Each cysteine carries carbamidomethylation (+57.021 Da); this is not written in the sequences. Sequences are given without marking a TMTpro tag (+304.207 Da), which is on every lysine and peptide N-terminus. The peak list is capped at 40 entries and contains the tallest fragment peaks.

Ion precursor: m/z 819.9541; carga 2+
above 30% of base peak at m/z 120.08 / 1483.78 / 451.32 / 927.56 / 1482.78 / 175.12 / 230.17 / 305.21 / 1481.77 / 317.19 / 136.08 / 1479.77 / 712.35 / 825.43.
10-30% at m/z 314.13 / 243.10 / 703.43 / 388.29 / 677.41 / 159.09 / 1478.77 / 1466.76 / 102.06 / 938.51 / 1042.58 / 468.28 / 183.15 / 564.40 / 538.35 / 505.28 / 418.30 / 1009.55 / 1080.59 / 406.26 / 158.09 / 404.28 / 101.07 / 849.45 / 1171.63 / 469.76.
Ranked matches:
- YEDLLAAIEAAR: 99%
Theoretical neutral mass: 1637.8949 Da
Error: -0.8 ppm
Matched intensity: 37%
Bond coverage: 9 of 11
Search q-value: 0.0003
Neutral mass: 1637.894 Da
Stretches of unproven order: I8-E9
Peak identities: E immonium 102.06, Y immonium 136.08, y1-NH3 158.09, y1 175.12, cleaved tag 305.21, y3 317.19, b1 468.28, b3 712.35, b4 825.43, y9 927.56, b5 938.51, b6 1009.55, y10 1042.58, b7 1080.59, y11 1171.63

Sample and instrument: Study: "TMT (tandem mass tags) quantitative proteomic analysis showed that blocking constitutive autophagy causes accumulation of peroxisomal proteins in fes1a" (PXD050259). The sample analysed here came from Arabidopsis thaliana. The enzyme used for digestion was trypsin. The mass spectrometer used was Q Exactive HF, with HCD as the fragmentation method.